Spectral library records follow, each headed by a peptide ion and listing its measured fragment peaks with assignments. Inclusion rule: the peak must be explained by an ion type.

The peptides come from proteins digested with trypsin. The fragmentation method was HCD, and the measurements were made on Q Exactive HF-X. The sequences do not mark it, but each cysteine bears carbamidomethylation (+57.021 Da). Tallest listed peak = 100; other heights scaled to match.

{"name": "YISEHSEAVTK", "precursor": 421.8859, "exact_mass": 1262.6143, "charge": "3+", "mass": [136.078,249.163,494.247,129.104,147.115,110.073,386.209,102.057,248.164,130.088,550.790,634.350,771.409,485.241,354.144,377.200,547.314], "relInt": [100,47,43,29,26,25,22,19,15,14,14,13,8,8,7,6,4], "annotation": ["imm Y","a2","y9(2+)","y1-H2O","y1","imm H","y7(2+)","imm E","y2","y1-NH3","y10(2+)","y6","y7","y9-H2O(2+)","int. SEH","y7-H2O(2+)","y5"]}
Probability: 0.99

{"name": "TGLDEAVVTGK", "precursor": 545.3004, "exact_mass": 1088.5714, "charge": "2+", "mass": [818.436,305.186,159.079,129.104,404.256,703.407,574.363,147.115,204.137,503.326,131.083,988.544,931.521,415.187,387.197,316.118,143.120,229.122,130.088,201.126,272.161,171.115,286.142,244.169,186.126,102.057], "relInt": [100,60,56,46,42,40,39,34,26,23,22,20,19,19,18,17,15,15,14,14,14,12,10,9,8,7], "annotation": ["y8","y3","b2","y1-H2O","y4","y7","y6","y1","y2","y5","a2","y10","y9","int. GLDE","b4","int. DEA","int. GL-CO","int. LD","y1-NH3","int. VT","b3","int. GL","int. GLD","a3","y2-H2O","imm E"]}
Probability: 0.99